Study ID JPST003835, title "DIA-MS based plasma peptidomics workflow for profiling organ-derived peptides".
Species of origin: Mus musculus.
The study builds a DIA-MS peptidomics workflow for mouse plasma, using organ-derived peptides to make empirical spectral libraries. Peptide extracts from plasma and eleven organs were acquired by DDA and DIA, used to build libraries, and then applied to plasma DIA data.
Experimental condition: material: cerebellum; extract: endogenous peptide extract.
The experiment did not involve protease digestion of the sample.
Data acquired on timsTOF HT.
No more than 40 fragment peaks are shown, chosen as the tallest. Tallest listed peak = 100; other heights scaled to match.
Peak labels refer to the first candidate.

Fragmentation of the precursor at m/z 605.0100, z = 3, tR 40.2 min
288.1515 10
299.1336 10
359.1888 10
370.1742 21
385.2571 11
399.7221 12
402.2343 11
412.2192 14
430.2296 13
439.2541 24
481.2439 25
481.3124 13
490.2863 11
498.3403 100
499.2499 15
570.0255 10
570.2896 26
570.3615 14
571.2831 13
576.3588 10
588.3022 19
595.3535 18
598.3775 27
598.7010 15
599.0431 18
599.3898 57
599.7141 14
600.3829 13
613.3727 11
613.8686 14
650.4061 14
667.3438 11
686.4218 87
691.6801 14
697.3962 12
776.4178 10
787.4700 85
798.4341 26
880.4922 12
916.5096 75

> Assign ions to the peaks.
y4 (498.3403) | y6 (686.4218) | y7 (787.4700) | y8 (916.5096) | y5 (599.3898) | b9 (798.4341) | b7-H2O (570.2896) | internal PLVE (439.2541) | b7 (588.3022) | b6-H2O (499.2499) | b5-H2O (412.2192) | y11++ 13C (613.8686) | y4-NH3 (481.3124) | b5 (430.2296) | y11++ (613.3727) | a5 (402.2343) | b8-H2O (667.3438) | b4 (359.1888) | b3 (288.1515)

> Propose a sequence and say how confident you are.
SLSAASAPLVETSTPLRL (confidence 99%)

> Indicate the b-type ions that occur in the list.
b3, b4, b5, b7 and b9.

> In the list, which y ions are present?
y4, y5, y6, y7, y8 and y11.

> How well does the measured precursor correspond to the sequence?
m/z (calc) = 605.0070; error = +4.9 ppm.

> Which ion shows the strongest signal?
m/z 498.3403, ion y4, the last 4 residues (PLRL), charge 1+.